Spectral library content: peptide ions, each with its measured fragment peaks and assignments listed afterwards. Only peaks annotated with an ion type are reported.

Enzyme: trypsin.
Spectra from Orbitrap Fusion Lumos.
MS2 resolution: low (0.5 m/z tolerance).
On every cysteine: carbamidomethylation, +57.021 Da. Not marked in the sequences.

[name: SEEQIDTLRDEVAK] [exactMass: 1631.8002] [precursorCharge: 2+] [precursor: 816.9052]
Product m/z	rel. int.	annotation
129.10	0.81	y1-H2O
147.06	0.88	y1
189.10	0.41	a2
199.05	0.19	b2-H2O
200.13	0.20	y2-H2O
217.12	0.83	b2
218.14	1.00	y2
317.34	0.27	y3
346.20	0.38	b3
446.25	0.24	y4
456.23	0.15	b4-H2O
474.18	0.34	b4
559.32	0.13	a5
587.28	0.26	b5
644.81	0.30	y11++
700.44	0.22	y6-NH3
830.54	0.14	y7
931.55	0.35	y8
1046.60	0.45	y9
1159.57	0.19	y10
P(correct): 99%

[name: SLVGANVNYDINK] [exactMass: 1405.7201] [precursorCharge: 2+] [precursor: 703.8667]
Product m/z	rel. int.	annotation
129.13	0.11	y1-H2O
147.17	0.07	y1
173.09	1.00	a2
183.23	0.04	b2-H2O
201.10	0.92	b2
243.16	0.10	y2-H2O
261.21	0.26	y2
300.28	0.07	b3
339.16	0.06	b4-H2O
357.37	0.11	b4
374.26	0.12	y3
410.24	0.04	b5-H2O
428.15	0.04	b5
489.30	0.16	y4
525.20	0.04	b6-NH3
603.88	0.05	y11++
652.37	0.14	y5
766.33	0.35	y6
865.42	0.14	y7
961.44	0.05	y8-H2O
979.50	0.25	y8
980.54	0.05	y8 iso1
1050.45	0.12	y9
1090.60	0.04	y10-NH3
1107.56	0.46	y10
1206.61	0.09	y11
P(correct): 99%